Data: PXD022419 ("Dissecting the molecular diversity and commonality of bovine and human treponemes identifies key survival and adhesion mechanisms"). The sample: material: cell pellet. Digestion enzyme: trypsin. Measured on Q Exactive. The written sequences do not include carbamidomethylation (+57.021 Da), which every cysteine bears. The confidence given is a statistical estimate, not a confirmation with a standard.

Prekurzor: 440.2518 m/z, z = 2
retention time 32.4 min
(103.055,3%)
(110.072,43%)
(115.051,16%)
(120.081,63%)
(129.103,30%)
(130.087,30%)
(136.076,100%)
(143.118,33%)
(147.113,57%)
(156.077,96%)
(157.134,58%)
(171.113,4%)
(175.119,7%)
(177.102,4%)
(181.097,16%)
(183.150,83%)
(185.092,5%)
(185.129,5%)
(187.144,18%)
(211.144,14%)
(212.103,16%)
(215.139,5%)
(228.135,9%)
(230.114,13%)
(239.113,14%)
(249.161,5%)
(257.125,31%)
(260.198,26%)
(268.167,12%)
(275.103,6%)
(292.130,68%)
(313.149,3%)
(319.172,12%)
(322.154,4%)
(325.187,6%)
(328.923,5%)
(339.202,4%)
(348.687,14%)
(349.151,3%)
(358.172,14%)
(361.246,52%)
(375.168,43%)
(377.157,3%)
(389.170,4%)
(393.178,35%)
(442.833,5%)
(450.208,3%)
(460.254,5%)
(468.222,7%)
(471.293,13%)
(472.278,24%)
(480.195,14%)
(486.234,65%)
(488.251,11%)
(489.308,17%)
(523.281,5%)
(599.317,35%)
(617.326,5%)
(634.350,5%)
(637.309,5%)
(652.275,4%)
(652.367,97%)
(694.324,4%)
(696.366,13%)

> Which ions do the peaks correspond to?
147.11 (y1), 260.20 (y2), 361.25 (y3), 489.31 (y4), 652.37 (y5), 115.05 (b2), 228.14 (b3), 129.10 (y1-H2O), 130.09 (y1-NH3), 471.29 (y4-H2O), 472.28 (y4-NH3), 375.17 (int. YQT-H2O), 393.18 (int. YQT), 136.08 (imm(Y))

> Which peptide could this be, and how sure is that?
- GGIYQTIK	very high